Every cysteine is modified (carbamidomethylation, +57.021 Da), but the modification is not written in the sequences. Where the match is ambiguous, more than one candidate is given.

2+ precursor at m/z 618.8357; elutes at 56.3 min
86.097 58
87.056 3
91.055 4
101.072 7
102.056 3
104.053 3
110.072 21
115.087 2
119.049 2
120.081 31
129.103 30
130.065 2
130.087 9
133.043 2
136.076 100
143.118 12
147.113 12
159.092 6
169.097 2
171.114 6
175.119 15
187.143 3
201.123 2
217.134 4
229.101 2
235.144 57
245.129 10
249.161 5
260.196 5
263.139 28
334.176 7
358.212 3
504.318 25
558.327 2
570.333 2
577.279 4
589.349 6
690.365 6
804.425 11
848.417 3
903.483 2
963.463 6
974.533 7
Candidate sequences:
1. YVAVGNEPFLK, 0.99
PTMs: none | Error: +1.5 ppm | Share of listed intensity explained: 79% | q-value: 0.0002 | Precursor neutral mass: 1235.657 Da | Residues the ladder does not order: Y1-V2, G5-E7, P8-F9
Identified fragments:
imm(Y) 136.076
imm(L/I) 86.097
a2 235.144
imm(F) 120.081
y1-H2O 129.103
b2 263.139
y4 504.318
y1 147.113
int. VA-CO 143.118
y7 804.425
b2-H2O 245.129
y1-NH3 130.087
b3 334.176
y9 974.533
int. VA 171.114
y2 260.196
int. PFL 358.212
imm(N) 87.056
imm(E) 102.056

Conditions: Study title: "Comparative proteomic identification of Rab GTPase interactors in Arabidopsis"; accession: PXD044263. Sample: Arabidopsis thaliana. Recorded for this sample: strain: Col-0; material: roots; treatment: naphthyl acetic acid; dose: 5 µM; time: 3 days after treatment (17 days growth); medium: 0.3x Murashige and Skoog, 1% sucrose, liquid; extract: anti-GFP co-immunoprecipitation of crosslinked microsomes. Cleavage enzyme: trypsin. What were the spectra measured on? Q Exactive.